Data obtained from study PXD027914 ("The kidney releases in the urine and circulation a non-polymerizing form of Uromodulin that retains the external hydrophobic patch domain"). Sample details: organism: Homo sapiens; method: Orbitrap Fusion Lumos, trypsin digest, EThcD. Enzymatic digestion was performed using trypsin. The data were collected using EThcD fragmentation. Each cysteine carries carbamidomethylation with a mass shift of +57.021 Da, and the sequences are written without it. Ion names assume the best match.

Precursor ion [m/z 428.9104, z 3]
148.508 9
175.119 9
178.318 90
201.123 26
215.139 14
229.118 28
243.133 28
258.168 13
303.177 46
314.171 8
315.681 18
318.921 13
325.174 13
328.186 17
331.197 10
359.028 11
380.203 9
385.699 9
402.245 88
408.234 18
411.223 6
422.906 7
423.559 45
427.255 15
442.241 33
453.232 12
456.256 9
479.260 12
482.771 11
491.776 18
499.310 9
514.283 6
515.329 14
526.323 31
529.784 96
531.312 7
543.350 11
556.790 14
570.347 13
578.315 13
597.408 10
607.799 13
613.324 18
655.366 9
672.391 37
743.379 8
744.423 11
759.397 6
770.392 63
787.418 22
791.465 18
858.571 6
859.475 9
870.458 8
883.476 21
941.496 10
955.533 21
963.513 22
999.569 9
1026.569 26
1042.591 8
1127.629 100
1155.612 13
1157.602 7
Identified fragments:
175.119	y1+
303.177	y2+
402.245	y3+
515.329	y4+
258.168	y4++
315.681	y5++
759.397	y6+
380.203	y6++
1042.591	y9+
499.310	z4+
743.379	z6+
955.533	z8+
1026.569	z9+
1155.612	z10+
578.315	z10++
243.133	b2+
314.171	b3+
427.255	b4+
526.323	b5+
655.366	b6+
770.392	b7+
883.476	b8+
331.197	c3+
543.350	c5+
672.391	c6+
787.418	c7+
999.569	c9+
1127.629	c10+
613.324	y5-NH3+
215.139	a2+
422.906	precursor-H2O+++
201.123	internal VE-CO
229.118	internal VE
328.186	internal DLV
Sequence: LEALVEDLVQR (prob. 99%)
Elemental formula: C56H97N15O19
Monoisotopic mass: 1283.7085 Da
Error: +0.7 ppm
Residues whose order the peaks leave open: none